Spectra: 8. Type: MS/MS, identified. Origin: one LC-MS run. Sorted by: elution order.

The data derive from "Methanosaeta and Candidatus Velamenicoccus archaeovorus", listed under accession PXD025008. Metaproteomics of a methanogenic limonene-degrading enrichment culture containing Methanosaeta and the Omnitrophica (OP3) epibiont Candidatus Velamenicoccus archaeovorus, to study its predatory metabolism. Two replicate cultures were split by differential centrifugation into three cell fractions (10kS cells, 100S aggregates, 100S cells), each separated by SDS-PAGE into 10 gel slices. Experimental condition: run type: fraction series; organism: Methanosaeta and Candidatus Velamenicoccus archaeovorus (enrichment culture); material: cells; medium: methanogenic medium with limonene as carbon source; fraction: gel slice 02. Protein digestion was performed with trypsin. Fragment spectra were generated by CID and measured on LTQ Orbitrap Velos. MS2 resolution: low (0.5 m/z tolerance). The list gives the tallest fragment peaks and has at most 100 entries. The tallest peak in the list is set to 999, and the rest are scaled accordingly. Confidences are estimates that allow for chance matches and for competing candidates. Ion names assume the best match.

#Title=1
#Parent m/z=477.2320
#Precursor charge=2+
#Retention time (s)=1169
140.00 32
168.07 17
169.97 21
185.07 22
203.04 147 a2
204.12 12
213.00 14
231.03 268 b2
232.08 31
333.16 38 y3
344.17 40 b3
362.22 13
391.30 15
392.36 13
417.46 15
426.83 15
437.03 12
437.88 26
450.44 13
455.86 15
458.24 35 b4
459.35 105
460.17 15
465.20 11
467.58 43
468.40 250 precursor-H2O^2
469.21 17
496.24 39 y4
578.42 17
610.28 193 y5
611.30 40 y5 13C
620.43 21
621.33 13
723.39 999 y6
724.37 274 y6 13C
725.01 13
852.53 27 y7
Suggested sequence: TELNYGEK
Match probability: 99%
Not ruled out: none
Neutral mass: 952.449 Da
Residues the ladder does not order: G6-K8

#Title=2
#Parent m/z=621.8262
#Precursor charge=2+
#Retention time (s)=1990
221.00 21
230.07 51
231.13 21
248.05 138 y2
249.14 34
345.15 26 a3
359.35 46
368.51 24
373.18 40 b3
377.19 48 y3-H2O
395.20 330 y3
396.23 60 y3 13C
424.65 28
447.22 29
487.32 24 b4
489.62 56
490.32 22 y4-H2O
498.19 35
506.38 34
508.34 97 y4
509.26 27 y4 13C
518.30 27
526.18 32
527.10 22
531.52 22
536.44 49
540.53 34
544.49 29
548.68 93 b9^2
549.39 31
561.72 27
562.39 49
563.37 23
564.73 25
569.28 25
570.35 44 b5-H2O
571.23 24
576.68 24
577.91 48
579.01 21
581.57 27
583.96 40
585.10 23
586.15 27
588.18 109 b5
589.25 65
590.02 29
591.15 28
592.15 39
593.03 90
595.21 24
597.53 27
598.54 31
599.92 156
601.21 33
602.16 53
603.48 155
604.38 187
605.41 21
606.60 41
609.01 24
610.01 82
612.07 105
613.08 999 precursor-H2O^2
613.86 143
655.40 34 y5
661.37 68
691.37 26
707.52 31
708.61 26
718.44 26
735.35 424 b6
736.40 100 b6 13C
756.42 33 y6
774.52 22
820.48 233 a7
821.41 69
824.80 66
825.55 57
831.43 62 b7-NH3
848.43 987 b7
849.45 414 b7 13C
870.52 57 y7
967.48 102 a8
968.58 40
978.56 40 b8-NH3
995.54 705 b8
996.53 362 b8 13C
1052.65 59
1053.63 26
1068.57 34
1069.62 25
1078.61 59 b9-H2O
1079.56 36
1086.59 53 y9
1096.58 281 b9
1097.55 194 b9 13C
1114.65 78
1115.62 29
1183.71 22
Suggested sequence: RSENTFIFTK
Match probability: 99%
Not ruled out: none
Neutral mass: 1241.638 Da
Residues the ladder does not order: S2-E3

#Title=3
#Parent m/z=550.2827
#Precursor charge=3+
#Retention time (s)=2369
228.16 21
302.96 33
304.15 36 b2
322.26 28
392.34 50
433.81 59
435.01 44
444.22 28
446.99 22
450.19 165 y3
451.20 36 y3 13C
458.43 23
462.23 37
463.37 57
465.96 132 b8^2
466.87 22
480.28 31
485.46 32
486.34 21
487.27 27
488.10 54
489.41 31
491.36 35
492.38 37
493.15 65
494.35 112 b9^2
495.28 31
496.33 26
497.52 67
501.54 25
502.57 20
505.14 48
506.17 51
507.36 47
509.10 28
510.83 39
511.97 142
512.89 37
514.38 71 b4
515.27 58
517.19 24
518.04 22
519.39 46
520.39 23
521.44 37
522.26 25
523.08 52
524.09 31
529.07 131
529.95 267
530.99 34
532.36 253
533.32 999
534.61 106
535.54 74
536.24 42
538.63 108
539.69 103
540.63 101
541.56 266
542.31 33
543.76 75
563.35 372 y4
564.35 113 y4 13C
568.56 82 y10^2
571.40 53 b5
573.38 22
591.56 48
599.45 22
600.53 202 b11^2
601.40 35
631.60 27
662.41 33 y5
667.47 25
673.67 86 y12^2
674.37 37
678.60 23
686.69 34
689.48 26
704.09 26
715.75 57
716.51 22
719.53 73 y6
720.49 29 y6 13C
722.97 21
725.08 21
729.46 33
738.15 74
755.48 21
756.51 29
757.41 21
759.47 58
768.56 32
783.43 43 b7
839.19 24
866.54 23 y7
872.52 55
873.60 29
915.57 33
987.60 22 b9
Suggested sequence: M[Oxidation]RPLGPDM[Oxidation]GVIFQR
Match probability: 99%
Not ruled out: none
Neutral mass: 1647.826 Da
Residues the ladder does not order: M1-R2, P3-L4, P6-D7, F12-R14

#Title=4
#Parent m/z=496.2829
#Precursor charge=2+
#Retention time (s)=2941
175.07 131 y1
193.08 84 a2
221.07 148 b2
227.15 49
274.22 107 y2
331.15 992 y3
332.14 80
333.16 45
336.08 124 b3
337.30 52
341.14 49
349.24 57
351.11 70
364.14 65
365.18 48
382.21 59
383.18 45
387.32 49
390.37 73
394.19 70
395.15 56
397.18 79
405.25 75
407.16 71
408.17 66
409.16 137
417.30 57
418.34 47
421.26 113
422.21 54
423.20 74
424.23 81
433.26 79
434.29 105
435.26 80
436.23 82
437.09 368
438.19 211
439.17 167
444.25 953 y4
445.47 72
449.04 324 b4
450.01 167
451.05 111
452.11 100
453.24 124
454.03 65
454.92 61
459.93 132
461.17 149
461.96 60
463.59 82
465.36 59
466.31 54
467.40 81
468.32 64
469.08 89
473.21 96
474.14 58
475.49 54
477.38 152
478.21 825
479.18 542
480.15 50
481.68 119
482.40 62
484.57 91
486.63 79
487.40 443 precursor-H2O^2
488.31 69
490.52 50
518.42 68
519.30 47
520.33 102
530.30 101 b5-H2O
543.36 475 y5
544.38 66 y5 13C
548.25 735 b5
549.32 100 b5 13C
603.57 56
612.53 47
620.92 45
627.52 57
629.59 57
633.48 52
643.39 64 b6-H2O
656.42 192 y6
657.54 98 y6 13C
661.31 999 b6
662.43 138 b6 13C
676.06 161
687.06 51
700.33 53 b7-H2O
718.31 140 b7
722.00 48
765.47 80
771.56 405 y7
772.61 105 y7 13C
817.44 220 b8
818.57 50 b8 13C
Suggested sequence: GYDLVLGVR
Match probability: 99%
Not ruled out: none
Neutral mass: 990.551 Da
Residues the ladder does not order: G1-Y2

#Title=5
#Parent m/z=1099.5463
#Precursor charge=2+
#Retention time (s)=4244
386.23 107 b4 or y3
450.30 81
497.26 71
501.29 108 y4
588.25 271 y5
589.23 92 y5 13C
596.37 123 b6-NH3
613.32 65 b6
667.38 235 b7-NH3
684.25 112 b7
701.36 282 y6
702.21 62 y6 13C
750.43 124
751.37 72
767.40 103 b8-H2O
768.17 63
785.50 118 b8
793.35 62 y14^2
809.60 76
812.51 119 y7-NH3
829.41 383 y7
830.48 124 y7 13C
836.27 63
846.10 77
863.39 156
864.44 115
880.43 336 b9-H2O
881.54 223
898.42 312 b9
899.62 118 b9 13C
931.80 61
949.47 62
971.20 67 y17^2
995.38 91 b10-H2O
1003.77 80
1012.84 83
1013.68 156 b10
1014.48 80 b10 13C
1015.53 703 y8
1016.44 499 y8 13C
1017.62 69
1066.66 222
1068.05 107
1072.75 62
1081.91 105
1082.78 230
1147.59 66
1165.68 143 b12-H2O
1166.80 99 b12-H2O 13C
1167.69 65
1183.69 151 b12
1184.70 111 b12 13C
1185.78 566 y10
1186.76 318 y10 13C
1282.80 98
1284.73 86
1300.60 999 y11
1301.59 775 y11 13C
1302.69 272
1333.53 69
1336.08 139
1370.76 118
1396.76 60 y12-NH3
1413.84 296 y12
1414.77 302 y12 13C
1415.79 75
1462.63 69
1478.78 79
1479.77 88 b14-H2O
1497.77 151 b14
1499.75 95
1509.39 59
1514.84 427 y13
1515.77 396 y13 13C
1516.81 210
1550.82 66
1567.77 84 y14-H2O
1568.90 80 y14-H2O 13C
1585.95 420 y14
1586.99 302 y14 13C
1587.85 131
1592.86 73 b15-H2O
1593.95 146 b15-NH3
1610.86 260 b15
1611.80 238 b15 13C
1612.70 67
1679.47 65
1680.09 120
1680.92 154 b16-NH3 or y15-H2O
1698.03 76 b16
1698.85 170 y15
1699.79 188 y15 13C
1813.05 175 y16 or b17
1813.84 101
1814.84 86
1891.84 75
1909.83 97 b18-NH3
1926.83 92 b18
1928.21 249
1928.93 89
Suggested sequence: GAEQNLATIDGLWQLSDNPR
Match probability: 99%
Not ruled out: none
Neutral mass: 2197.078 Da
Residues the ladder does not order: G1-E3, Q4-N5, G11-L12, D17-N18, P19-R20

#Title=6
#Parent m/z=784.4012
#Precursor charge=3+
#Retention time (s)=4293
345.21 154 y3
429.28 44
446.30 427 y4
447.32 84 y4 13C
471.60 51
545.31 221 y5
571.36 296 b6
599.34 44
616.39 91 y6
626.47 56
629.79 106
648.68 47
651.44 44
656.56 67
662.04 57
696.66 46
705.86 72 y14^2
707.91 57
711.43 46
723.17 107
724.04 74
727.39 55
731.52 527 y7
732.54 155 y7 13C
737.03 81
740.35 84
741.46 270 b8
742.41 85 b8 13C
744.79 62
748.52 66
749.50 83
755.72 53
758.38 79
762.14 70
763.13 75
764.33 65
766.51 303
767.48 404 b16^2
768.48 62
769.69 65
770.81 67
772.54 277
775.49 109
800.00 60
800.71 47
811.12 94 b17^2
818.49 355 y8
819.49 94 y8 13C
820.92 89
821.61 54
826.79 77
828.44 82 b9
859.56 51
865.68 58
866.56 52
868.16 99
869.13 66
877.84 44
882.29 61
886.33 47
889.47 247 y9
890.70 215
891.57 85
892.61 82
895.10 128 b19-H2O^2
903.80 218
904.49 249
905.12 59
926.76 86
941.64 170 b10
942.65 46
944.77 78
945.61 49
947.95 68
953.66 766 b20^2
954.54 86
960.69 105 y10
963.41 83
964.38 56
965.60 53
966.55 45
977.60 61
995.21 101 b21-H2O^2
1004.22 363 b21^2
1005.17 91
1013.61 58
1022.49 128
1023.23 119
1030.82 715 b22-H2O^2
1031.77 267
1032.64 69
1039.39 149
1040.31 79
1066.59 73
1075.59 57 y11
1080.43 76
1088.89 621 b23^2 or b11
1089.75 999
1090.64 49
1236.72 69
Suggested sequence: AAM[Oxidation]PALGLSLFSTDAASDAVTAVR
Match probability: 99%
Not ruled out: none
Neutral mass: 2350.182 Da
Residues the ladder does not order: A1-L6, G7-L8, F11-T13, A22-R24

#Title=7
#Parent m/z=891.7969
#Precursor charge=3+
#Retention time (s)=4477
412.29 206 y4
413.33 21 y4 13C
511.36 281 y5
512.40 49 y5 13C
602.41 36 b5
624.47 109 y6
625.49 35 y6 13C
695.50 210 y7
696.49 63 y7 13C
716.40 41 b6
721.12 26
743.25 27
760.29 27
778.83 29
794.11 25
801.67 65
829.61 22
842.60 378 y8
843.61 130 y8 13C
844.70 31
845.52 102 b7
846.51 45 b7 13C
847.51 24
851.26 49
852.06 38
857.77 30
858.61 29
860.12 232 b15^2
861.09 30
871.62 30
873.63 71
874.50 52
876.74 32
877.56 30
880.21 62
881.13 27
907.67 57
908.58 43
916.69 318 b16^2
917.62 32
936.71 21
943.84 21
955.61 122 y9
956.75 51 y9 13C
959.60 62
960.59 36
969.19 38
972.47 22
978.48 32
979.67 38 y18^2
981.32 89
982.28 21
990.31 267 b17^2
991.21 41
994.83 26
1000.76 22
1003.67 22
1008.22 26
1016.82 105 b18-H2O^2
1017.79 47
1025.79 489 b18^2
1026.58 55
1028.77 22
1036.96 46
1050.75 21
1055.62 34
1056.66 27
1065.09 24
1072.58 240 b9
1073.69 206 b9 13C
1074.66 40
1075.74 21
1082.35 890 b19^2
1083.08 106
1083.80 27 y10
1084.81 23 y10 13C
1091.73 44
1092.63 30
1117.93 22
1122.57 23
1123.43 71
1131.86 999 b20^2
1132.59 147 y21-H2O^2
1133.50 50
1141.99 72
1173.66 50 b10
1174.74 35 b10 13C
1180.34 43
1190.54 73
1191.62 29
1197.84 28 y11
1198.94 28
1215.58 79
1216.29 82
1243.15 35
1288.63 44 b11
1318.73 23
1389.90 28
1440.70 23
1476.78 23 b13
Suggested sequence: IYDPLNENITDTSNQLFAIVPAPK
Match probability: 99%
Not ruled out: none
Neutral mass: 2672.369 Da
Residues the ladder does not order: I1-L5, N8-I9, T12-S13, P21-K24

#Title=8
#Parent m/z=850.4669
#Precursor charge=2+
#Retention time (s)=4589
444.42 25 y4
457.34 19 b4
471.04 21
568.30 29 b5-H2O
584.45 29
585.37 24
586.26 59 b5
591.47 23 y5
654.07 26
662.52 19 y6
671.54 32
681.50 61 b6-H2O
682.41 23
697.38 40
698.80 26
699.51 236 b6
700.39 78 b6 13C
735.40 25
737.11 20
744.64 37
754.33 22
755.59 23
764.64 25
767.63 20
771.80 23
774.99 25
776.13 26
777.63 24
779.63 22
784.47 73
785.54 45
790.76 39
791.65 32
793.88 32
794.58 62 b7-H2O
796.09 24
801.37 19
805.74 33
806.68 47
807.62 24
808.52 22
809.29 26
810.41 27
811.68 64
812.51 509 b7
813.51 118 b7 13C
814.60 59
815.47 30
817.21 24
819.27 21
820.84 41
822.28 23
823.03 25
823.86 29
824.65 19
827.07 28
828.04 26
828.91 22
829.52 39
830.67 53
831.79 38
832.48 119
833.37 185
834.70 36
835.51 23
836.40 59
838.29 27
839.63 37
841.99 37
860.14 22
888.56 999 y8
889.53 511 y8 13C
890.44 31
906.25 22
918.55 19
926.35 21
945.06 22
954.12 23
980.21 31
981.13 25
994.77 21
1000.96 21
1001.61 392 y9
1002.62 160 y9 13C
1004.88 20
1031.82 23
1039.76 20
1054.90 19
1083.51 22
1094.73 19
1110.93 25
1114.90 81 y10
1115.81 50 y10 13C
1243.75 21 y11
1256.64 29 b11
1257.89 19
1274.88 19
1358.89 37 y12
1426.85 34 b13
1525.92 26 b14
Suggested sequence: DILDEILPEAFAVVR
Match probability: 99%
Not ruled out: none
Neutral mass: 1698.919 Da
Residues the ladder does not order: D1-L3, P8-E9, A12-V13